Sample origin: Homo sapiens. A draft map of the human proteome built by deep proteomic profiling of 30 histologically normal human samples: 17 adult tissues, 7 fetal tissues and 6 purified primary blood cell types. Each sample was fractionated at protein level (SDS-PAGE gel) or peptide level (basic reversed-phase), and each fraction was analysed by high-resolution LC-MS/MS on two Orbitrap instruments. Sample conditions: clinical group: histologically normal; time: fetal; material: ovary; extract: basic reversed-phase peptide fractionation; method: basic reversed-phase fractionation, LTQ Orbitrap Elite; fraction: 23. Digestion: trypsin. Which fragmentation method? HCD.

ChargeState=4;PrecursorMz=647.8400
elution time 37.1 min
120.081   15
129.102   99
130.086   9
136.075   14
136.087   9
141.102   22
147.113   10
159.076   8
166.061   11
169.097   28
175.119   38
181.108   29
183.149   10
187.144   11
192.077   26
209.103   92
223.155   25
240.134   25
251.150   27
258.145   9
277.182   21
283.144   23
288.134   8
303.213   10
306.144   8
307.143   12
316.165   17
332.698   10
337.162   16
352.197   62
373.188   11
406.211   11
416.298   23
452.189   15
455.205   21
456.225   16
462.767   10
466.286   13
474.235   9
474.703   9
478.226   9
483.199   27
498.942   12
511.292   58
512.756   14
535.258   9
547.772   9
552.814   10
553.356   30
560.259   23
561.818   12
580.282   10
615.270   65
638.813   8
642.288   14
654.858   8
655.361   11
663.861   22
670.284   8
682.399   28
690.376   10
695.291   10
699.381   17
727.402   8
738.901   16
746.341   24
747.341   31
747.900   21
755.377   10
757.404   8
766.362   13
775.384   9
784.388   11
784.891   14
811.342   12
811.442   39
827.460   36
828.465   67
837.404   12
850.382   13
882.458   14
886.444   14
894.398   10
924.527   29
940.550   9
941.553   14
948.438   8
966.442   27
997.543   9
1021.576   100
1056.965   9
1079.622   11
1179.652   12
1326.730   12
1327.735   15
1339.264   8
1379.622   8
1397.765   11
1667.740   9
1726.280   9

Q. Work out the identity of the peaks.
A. 120.081 [imm. F], 141.102 [int(PA-CO)], 159.076 [int(GT)], 169.097 [int(PA)], 175.119 [y1], 181.108 [a2], 209.103 [b2], 223.155 [int(HL-CO)], 240.134 [int(EK-H2O)], 251.150 [int(HL)], 258.145 [int(EK)], 277.182 [y4 2+], 288.134 [int(FGT-H2O)], 303.213 [y2], 306.144 [int(FGT)], 316.165 [int(PAF)], 332.698 [y5-H2O 2+], 337.162 [b3], 373.188 [int(PAFG)], 416.298 [y3], 452.189 [b4], 462.767 [y7 2+], 474.235 [int(PAFGT)], 498.942 [y13 3+], 511.292 [y8 2+], 547.772 [b9 2+], 552.814 [y9-H2O 2+], 553.356 [y4], 561.818 [y9 2+], 580.282 [b5], 654.858 [y11-H2O 2+], 655.361 [y11-H2O 2+ 13C], 663.861 [y11 2+], 682.399 [y5], 690.376 [y12-H2O 2+], 699.381 [y12 2+], 738.901 [y13-H2O 2+], 747.900 [y13 2+], 766.362 [b6], 775.384 [b14-H2O 2+], 784.388 [b14 2+], 784.891 [b14 2+ 13C], 811.442 [y6], 837.404 [b7], 924.527 [y7], 948.438 [b8-H2O], 966.442 [b8], 1021.576 [y8], 1179.652 [y10], 1397.765 [y12]

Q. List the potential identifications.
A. AHQDKWAEKPAFGTPLEEHLKR, probability 0.99

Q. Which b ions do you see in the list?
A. b2, b3, b4, b5, b6, b7, b8, b9 and b14.

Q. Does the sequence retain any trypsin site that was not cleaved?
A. The count is 2, after K5 and K21.